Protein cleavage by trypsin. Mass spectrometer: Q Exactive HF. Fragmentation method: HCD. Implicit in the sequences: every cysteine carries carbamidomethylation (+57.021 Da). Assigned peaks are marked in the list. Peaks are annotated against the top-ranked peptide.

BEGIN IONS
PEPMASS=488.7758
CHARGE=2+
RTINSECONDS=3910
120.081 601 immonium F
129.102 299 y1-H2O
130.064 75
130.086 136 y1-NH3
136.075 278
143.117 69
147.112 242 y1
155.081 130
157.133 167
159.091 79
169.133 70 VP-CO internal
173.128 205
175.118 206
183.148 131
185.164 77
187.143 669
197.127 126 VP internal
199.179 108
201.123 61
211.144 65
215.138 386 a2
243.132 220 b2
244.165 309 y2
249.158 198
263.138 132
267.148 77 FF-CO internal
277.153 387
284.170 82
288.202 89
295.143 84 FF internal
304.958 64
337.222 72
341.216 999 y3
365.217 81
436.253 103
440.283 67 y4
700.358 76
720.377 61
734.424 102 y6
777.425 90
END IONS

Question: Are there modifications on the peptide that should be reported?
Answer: Negative.

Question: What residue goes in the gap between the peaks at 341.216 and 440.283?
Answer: Delta = 99.067; match: valine (V) (residue mass 99.068).

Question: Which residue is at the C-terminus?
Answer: Lysine, symbol K.

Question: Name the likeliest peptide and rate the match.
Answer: LEFFVPPK
Certainty: confident, 99%
Runners-up: n/a

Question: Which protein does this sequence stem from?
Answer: SH2B adapter protein 1 (Sh2b1, Q91ZM2), residues 306 to 313; number of other genes with the same peptide: 1.

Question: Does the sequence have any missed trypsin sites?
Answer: There are none.